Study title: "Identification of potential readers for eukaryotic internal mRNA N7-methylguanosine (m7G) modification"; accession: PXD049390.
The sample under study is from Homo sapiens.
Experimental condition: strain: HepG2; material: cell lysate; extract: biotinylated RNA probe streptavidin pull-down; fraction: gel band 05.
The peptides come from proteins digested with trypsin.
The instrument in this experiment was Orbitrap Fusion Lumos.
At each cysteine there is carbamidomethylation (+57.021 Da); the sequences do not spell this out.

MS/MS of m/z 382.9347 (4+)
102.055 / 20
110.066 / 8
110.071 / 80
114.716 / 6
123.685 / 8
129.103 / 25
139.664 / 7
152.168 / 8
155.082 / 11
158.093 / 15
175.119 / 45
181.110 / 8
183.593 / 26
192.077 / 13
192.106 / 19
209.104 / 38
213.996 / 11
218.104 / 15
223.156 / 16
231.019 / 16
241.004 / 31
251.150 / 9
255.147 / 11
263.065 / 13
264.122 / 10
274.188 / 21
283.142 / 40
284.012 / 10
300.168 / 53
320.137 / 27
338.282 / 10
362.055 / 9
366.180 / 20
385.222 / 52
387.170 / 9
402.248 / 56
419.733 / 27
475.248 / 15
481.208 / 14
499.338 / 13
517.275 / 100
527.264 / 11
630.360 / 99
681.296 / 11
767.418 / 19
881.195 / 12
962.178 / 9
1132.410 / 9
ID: KGNM[+15.9949]DEAHIDQVR
Probability: 99%
Mods: oxidation on M4 | Molecular formula: C61H101N21O23S | Theoretical neutral mass: 1527.7100 Da | Precursor mass error: -0.2 ppm | Share of listed intensity explained: 66% | Bonds covered: 8 of 12 | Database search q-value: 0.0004 | Protein: Lysine-rich nucleolar protein 1 (KNOP1, Q1ED39)
Peak labels: 102.055 (E immonium) | 110.071 (H immonium) | 158.093 (y1-NH3) | 175.119 (y1) | 181.110 (int AH-CO) | 209.104 (int AH) | 223.156 (int HI-CO) | 251.150 (int HI) | 274.188 (y2) | 283.142 (b3-NH3) | 300.168 (b3) | 366.180 (int HID) | 385.222 (y3-NH3) | 402.248 (y3) | 419.733 (y7++) | 475.248 (y8-H2O++) | 517.275 (y4) | 630.360 (y5) | 767.418 (y6)